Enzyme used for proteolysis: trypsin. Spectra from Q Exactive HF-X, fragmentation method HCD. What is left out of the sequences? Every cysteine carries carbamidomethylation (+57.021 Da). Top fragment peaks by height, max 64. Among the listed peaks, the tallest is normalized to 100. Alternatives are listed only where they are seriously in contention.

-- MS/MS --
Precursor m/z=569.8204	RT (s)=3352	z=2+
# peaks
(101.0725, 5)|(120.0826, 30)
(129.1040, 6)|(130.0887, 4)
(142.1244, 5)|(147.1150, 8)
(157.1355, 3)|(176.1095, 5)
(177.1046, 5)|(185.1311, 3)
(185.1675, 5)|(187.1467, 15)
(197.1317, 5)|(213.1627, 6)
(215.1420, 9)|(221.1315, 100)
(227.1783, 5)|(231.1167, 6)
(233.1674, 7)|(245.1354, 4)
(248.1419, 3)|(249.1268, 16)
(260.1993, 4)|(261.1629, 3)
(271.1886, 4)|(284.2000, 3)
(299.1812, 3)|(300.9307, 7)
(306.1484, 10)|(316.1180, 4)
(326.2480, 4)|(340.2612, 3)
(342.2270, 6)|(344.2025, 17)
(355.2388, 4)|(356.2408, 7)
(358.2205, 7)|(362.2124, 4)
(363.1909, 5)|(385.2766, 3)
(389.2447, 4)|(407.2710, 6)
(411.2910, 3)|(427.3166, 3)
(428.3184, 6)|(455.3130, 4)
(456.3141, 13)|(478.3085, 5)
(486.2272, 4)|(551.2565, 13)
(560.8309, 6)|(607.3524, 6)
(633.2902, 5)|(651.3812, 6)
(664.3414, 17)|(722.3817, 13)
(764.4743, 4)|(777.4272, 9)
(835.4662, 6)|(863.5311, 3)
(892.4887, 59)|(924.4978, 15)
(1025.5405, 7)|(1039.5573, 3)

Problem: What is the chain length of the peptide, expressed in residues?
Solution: 10 amino acid residues.

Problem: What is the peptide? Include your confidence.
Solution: ITFILGMTDK
Assignment confidence: very high
Could also be: none

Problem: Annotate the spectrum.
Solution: 120.0826 [F immonium], 664.3414 [y6], 344.2025 [b3-H2O], 187.1467 [a2], 924.4978 [y8], 551.2565 [y5], 215.1420 [b2], 777.4272 [y7], 147.1150 [y1], 1025.5405 [y9], 129.1040 [y1-H2O], 197.1317 [b2-H2O], 363.1909 [y3], 130.0887 [y1-NH3], 362.2124 [b3], 284.2000 [internal ILG]
Likely also present: TFGLDEAFLK/2 at m/z 570.81, with 249.1268 [b2], 260.1993 [y2], 306.1484 [b3], 407.2710 [y3], 478.3085 [y4], 607.3524 [y5], 722.3817 [y6], 835.4662 [y7], 892.4887 [y8], 1039.5573 [y9]